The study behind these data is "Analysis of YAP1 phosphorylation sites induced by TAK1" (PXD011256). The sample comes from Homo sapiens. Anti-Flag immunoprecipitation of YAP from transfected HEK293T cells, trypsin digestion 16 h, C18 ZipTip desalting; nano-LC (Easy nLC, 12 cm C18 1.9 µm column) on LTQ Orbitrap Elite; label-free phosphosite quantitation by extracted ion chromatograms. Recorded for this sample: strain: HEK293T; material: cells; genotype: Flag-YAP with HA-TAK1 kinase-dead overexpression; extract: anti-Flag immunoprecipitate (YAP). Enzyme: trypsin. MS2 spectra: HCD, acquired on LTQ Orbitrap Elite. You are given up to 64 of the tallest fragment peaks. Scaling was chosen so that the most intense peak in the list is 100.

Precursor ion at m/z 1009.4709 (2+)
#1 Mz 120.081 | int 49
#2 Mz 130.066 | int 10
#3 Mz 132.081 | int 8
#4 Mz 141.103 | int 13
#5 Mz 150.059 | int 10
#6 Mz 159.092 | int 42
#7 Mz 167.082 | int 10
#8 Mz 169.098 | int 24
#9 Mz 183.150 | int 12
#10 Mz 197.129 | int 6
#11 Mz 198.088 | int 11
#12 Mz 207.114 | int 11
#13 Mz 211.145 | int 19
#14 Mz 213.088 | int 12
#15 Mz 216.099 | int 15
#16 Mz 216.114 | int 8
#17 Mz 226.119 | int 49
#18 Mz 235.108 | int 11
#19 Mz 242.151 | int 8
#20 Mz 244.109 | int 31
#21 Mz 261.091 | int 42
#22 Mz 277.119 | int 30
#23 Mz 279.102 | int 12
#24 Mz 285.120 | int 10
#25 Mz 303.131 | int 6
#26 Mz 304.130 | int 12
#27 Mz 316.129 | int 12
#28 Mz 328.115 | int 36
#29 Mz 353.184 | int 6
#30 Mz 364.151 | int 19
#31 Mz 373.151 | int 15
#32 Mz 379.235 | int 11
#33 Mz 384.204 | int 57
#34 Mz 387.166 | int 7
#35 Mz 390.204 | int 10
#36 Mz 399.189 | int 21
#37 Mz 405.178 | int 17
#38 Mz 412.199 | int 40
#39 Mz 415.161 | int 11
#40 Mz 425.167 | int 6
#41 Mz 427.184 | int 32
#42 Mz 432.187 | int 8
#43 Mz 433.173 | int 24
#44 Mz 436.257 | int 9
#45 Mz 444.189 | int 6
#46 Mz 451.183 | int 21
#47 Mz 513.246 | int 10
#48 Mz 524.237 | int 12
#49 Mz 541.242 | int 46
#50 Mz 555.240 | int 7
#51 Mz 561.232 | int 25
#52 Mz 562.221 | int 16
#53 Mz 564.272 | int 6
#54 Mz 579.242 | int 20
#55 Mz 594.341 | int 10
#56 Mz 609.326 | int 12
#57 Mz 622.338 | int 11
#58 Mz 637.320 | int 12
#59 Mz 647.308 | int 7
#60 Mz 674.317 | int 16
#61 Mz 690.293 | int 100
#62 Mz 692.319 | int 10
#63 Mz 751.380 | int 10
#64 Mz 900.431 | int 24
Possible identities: {"QSSFEIPDDVPLPAGWEM": 0.90}
Modifications: none
Calculated monoisotopic mass: 2016.9139 Da
Mass error: +6.6 ppm
Explained intensity: 63%
Backbone bonds with an ion: 7 of 17
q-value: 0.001
Protein's organism: Homo sapiens
Stretches of unproven order: Q1-S2, F4-E5, I6-V10, P11-L12, P13-W16
Assignments:
#1 Mz 120.081 | int 49 | ann Imm-F
#2 Mz 130.066 | int 10 | ann ?
#3 Mz 132.081 | int 8 | ann ?
#4 Mz 141.103 | int 13 | ann ?
#5 Mz 150.059 | int 10 | ann y1
#6 Mz 159.092 | int 42 | ann Imm-W
#7 Mz 167.082 | int 10 | ann ?
#8 Mz 169.098 | int 24 | ann ?
#9 Mz 183.150 | int 12 | ann ?
#10 Mz 197.129 | int 6 | ann ?
#11 Mz 198.088 | int 11 | ann b2-H2O
#12 Mz 207.114 | int 11 | ann ?
#13 Mz 211.145 | int 19 | ann ?
#14 Mz 213.088 | int 12 | ann ?
#15 Mz 216.099 | int 15 | ann b2
#16 Mz 216.114 | int 8 | ann ?
#17 Mz 226.119 | int 49 | ann internal PAG
#18 Mz 235.108 | int 11 | ann ?
#19 Mz 242.151 | int 8 | ann ?
#20 Mz 244.109 | int 31 | ann ?
#21 Mz 261.091 | int 42 | ann y2-H2O
#22 Mz 277.119 | int 30 | ann ?
#23 Mz 279.102 | int 12 | ann y2
#24 Mz 285.120 | int 10 | ann b3-H2O
#25 Mz 303.131 | int 6 | ann b3
#26 Mz 304.130 | int 12 | ann ?
#27 Mz 316.129 | int 12 | ann ?
#28 Mz 328.115 | int 36 | ann internal PDD
#29 Mz 353.184 | int 6 | ann ?
#30 Mz 364.151 | int 19 | ann internal SFE
#31 Mz 373.151 | int 15 | ann internal GWE
#32 Mz 379.235 | int 11 | ann internal PLPA
#33 Mz 384.204 | int 57 | ann ?
#34 Mz 387.166 | int 7 | ann ?
#35 Mz 390.204 | int 10 | ann internal FEI
#36 Mz 399.189 | int 21 | ann ?
#37 Mz 405.178 | int 17 | ann ?
#38 Mz 412.199 | int 40 | ann internal PAGW
#39 Mz 415.161 | int 11 | ann ?
#40 Mz 425.167 | int 6 | ann ?
#41 Mz 427.184 | int 32 | ann internal PDDV
#42 Mz 432.187 | int 8 | ann b4-H2O
#43 Mz 433.173 | int 24 | ann b4-NH3
#44 Mz 436.257 | int 9 | ann internal PLPAG
#45 Mz 444.189 | int 6 | ann internal AGWE
#46 Mz 451.183 | int 21 | ann internal SSFE
#47 Mz 513.246 | int 10 | ann ?
#48 Mz 524.237 | int 12 | ann internal PDDVP
#49 Mz 541.242 | int 46 | ann internal PAGWE
#50 Mz 555.240 | int 7 | ann ?
#51 Mz 561.232 | int 25 | ann b5-H2O
#52 Mz 562.221 | int 16 | ann b5-NH3
#53 Mz 564.272 | int 6 | ann ?
#54 Mz 579.242 | int 20 | ann b5
#55 Mz 594.341 | int 10 | ann ?
#56 Mz 609.326 | int 12 | ann ?
#57 Mz 622.338 | int 11 | ann internal PLPAGW
#58 Mz 637.320 | int 12 | ann internal PDDVPL
#59 Mz 647.308 | int 7 | ann ?
#60 Mz 674.317 | int 16 | ann b6-H2O
#61 Mz 690.293 | int 100 | ann y6
#62 Mz 692.319 | int 10 | ann ?
#63 Mz 751.380 | int 10 | ann ?
#64 Mz 900.431 | int 24 | ann y8